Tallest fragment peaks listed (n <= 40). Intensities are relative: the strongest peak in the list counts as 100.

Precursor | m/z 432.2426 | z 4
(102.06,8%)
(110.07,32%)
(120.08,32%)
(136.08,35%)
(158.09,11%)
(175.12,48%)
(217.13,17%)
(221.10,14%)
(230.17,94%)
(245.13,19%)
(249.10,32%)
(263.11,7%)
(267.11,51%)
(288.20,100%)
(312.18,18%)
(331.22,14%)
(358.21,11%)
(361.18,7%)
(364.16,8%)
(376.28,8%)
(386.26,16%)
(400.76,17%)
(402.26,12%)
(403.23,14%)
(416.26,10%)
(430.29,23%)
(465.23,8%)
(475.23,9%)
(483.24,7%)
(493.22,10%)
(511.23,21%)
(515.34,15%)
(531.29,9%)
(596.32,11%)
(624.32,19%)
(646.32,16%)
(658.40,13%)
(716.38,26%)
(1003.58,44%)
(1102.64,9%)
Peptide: EHPFLVK[TMT6plex]GGEDLR (0.99)
Modified residues: a TMT 6/10/11-plex tag on K7; Calculated monoisotopic mass: 1724.9413 Da; Mass error: +0.0 ppm; Cleavages seen: 9 of 12; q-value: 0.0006; Protein: DNA-dependent protein kinase catalytic subunit (PRKDC, P78527); Taxon: Homo sapiens; Order not fixed by the main ion series: E1-H2, G8-E10
Ion assignments:
102.06 a1
110.07 imm(H)
120.08 imm(F)
158.09 y1-NH3
175.12 y1
217.13 int(PF-CO)
230.17 cleaved tag
245.13 int(PF)
249.10 b2-H2O
267.11 b2
288.20 y2
358.21 int(PFL)
364.16 b3
403.23 y3
483.24 a4
493.22 b4-H2O
511.23 b4
596.32 a5
624.32 b5
646.32 y6
1003.58 y7
1102.64 y8

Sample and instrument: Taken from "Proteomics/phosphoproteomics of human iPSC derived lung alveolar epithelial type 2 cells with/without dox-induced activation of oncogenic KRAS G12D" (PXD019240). Source species: Homo sapiens. Recorded for this sample: strain: iPSC line with NKX2-1 GFP and SFTPC tdTomato reporters; material: iPSC-derived alveolar epithelial type 2 cells; genotype: doxycycline-inducible KRAS G12D in AAVS1; extract: whole proteome; tmt mix: doxycycline vs vehicle. Enzyme used for proteolysis: trypsin. The instrument was Q Exactive HF-X. Multiply charged fragments may be listed at their singly charged m/z, since the data were charge-deconvoluted.